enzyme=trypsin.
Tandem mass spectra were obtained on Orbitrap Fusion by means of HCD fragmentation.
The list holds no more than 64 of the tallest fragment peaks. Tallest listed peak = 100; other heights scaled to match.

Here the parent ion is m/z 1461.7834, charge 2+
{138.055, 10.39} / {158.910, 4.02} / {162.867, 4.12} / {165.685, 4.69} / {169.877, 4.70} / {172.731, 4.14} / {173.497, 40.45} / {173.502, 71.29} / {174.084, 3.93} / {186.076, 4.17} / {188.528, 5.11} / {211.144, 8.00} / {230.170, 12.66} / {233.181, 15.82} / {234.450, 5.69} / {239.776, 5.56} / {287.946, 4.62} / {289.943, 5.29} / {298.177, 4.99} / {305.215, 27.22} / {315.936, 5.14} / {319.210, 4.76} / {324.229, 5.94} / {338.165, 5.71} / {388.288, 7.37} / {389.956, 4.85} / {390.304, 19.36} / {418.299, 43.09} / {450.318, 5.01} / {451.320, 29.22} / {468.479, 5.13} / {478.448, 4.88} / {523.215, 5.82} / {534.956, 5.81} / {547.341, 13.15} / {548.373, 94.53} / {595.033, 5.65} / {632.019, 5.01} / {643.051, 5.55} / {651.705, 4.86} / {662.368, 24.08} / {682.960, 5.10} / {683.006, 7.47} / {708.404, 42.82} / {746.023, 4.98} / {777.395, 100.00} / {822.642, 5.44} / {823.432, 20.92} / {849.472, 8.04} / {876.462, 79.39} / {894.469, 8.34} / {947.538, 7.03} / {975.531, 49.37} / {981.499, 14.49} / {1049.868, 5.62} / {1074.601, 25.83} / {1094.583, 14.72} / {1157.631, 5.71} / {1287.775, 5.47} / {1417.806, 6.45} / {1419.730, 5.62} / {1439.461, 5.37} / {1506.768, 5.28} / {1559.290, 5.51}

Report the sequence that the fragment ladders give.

The neutral mass is 2921.552 Da for the 2+ precursor at m/z 1461.7834.

Stepping through the y ions from the C-terminus, beginning from water plus a proton (19.018):
y1 451.320: +432.302 = K(+304.21)
y2 548.373: +97.053 = P
y3 708.404: +160.031 = C(+57.02)
y4 823.432: +115.028 = D
y5 894.469: +71.037 = A
y6 981.499: +87.030 = S
y7 1094.583: +113.084 = L/I
y(n) 1417.806: +323.223 = residues not identified by this step
What is left from the last y ion to MH+: 1504.75 = residues not identified by this step

Starting from a proton (1.007), the b series reads from the N-terminus:
b1 418.299: +417.292 = L/I with the terminal +304.21
b2 547.341: +129.042 = E
b3 662.368: +115.027 = D
b4 777.395: +115.027 = D
b5 876.462: +99.067 = V
b6 975.531: +99.069 = V
b7 1074.601: +99.070 = V

Given the precursor mass, the b ion at 1074.601 and the y ion at 1417.806 break bonds that are 431.16 apart: residues not identified by this step

That gives (tmtpro)-LEDDVVV<431.16><323.223>LSADC(cam)PK(tmtpro); these steps do not settle the rest. L stands for leucine or isoleucine, which have the same mass.

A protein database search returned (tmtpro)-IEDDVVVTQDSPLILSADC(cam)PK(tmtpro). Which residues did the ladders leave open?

431.16: TQDS, 431.165 by calculation
323.223: PLI, 323.221 by calculation
Whole peptide: calculated 2921.555 Da, measured 2921.552.

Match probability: 99%
Peak assignments: 211.14 = PL internal, 298.18 = SPL internal, 305.22 = whole tag, 324.23 = PLI internal, 390.30 = a1, 418.30 = b1, 451.32 = y1, 547.34 = b2, 548.37 = y2, 662.37 = b3, 708.40 = y3, 777.40 = b4, 823.43 = y4, 876.46 = b5, 894.47 = y5, 947.54 = a6, 975.53 = b6, 981.50 = y6, 1074.60 = b7, 1094.58 = y7, 1157.63 = b8-H2O, 1417.81 = y10